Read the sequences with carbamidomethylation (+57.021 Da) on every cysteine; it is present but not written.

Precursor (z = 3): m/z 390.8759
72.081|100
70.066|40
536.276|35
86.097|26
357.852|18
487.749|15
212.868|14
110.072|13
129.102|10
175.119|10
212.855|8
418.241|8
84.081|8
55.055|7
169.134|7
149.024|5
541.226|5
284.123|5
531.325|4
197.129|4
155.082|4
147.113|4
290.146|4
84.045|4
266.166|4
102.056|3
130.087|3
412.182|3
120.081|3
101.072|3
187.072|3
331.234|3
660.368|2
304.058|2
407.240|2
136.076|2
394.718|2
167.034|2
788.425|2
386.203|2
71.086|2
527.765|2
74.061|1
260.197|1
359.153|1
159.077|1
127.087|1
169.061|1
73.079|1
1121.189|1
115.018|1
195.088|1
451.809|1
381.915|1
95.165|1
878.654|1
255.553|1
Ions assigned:
70.066 immonium P
72.081 immonium V
84.045 immonium E-H2O
84.081 immonium K-NH3
86.097 immonium L/I
101.072 immonium Q
102.056 immonium E
127.087 int. PG-CO
155.082 int. PG
159.077 int. GE-CO
169.061 int. GE-H2O
169.134 a2
175.119 y1
187.072 int. GE
197.129 b2
266.166 y4++
284.123 int. PGE
290.146 y2
357.852 y9+++
386.203 y6-NH3++
394.718 y6++
412.182 int. PGEQ
418.241 y3
487.749 y8++
527.765 y9-NH3++
531.325 y4
536.276 y9++
541.226 int. PGEQE
660.368 y5
788.425 y6
Rank 1: VPGEQEIKDR [0.99]
Formula: C49H83N15O18
Monoisotopic mass: 1169.6041 Da
Intensity explained: 78%
Backbone bonds with an ion: 8 of 9
From protein: 5-methyltetrahydropteroyltriglutamate--homocysteine S-methyltransferase (CNAG_01890, J9VXF1)
Organism: Cryptococcus neoformans

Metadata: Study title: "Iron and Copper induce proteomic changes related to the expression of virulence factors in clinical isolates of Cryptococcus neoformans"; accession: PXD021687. In terms of species, the sample is from Cryptococcus neoformans VNI. The study asks how combined iron and copper exposure changes the cytoplasmic proteome of two clinical isolates of Cryptococcus neoformans var. grubii VNI with high and low pathogenicity. Each isolate was grown in minimal medium with or without 50 µM iron plus 500 µM copper, in four biological replicates, and the conditions were compared by label-free quantitative proteomics. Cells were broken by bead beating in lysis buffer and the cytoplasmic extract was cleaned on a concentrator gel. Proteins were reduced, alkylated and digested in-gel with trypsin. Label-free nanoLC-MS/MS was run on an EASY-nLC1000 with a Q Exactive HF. Conditions of this sample: strain: clinical isolate 2807 (VNI); material: cytoplasmic protein extract of yeast cells; medium: minimal medium. Proteins were subjected to digestion with trypsin. Recorded on Q Exactive HF.